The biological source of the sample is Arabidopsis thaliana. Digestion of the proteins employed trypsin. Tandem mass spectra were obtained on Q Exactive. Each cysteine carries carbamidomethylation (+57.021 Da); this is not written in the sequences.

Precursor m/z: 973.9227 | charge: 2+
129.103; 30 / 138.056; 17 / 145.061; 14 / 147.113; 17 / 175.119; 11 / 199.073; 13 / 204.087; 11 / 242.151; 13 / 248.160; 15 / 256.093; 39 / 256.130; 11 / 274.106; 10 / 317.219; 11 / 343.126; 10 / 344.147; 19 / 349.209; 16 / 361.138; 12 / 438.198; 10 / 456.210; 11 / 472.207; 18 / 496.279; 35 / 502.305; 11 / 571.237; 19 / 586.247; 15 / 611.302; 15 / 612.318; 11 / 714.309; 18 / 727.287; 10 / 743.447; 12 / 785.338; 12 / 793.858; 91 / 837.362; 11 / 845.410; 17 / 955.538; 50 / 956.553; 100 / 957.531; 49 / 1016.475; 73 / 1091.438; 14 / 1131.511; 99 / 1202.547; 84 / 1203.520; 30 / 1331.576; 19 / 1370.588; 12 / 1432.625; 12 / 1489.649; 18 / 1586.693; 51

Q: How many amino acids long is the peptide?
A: Number of residues: 19.

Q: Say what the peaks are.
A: {"147.11": "y1+ +K", "248.16": "y2+ +T", "349.21": "y3+ +T", "496.28": "y4+ +F", "611.30": "y5+ +D", "845.41": "y7+ +AY", "1016.48": "y9+ +GN", "1131.51": "y10+ +N(+0.98)", "1202.55": "y11+ +A", "1331.58": "y12+ +E", "1432.63": "y13+ +T", "1489.65": "y14+ +G", "1586.69": "y15+ +P", "793.86": "y15++", "837.36": "y16++ +S", "145.06": "b2+ +GS", "274.11": "b3+ +E", "361.14": "b4+ +S", "129.10": "y1-H2O+", "785.34": "y15-NH3++", "256.09": "b3-H2O+", "343.13": "b4-H2O+", "727.29": "b8-H2O+", "256.13": "int(PGT)", "456.21": "int(PGTEA)", "571.24": "int(PGTEAN(+0.98))"}

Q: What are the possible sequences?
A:
1. GSESPGTEAN(+0.98)GNAYDFTTK - 99%

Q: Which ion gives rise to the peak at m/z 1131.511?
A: Ion y10+ is the peak at m/z 1131.511: the last 10 residues (NGNAYDFTTK), charge 1+.

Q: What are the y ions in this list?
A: y1, y2, y3, y4, y5, y7, y9, y10, y11, y12, y13, y14, y15 and y16.

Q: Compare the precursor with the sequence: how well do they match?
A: Theoretical m/z 973.9161; mass error +6.7 ppm.